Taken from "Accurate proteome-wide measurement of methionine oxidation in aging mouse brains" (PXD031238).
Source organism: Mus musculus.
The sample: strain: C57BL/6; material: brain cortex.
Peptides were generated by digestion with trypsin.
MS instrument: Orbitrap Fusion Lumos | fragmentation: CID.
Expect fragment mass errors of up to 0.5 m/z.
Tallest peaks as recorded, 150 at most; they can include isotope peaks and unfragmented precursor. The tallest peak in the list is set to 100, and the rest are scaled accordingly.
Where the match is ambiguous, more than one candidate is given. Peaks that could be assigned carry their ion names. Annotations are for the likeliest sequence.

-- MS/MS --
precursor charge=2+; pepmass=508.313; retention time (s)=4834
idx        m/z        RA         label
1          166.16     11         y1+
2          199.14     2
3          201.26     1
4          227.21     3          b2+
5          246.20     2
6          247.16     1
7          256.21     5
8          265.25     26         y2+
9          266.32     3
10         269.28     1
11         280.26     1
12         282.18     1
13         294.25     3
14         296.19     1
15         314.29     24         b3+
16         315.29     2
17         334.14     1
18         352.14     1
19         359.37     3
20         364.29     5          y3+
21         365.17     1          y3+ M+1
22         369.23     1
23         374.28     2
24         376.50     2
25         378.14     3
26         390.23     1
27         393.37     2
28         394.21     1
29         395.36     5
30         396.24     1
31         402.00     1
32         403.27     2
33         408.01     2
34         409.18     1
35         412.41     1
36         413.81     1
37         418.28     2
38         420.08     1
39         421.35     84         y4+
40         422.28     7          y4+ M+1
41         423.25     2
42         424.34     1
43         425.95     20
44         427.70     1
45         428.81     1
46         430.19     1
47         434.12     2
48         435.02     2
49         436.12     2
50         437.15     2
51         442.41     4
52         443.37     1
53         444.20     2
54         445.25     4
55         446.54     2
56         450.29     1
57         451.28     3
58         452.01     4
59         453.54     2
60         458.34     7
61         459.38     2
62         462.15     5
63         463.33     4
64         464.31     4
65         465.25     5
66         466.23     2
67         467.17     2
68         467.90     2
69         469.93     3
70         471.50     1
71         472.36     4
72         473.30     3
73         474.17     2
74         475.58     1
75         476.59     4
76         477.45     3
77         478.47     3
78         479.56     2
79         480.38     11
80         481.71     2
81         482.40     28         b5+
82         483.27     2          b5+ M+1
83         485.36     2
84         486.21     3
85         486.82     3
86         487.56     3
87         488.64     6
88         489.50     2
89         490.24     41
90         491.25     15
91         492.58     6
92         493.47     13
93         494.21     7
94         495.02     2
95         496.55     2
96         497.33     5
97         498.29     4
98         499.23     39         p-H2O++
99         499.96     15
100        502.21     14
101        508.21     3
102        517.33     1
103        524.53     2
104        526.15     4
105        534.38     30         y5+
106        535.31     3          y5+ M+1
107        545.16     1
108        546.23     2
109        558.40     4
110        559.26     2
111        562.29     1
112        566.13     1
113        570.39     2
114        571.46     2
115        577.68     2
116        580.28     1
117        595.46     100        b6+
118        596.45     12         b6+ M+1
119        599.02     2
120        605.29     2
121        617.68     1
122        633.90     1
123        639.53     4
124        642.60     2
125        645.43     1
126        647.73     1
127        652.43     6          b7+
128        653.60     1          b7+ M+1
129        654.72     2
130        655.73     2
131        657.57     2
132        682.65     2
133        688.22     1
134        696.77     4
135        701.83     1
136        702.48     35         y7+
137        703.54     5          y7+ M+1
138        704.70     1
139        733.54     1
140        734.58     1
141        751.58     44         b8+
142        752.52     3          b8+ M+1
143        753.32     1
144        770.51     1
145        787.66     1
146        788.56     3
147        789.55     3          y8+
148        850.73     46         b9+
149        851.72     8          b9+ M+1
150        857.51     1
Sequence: LLSPALGVVF
Probability correct: 99%
Elemental formula: C50H82N10O12; From protein: Microtubule-associated protein 1S (Map1s, Q8C052); Protein's organism: Mus musculus; Precursor neutral mass: 1014.611 Da; Peptide ends: one end was not made by the enzyme; Order not shown by the fragments: P4-A5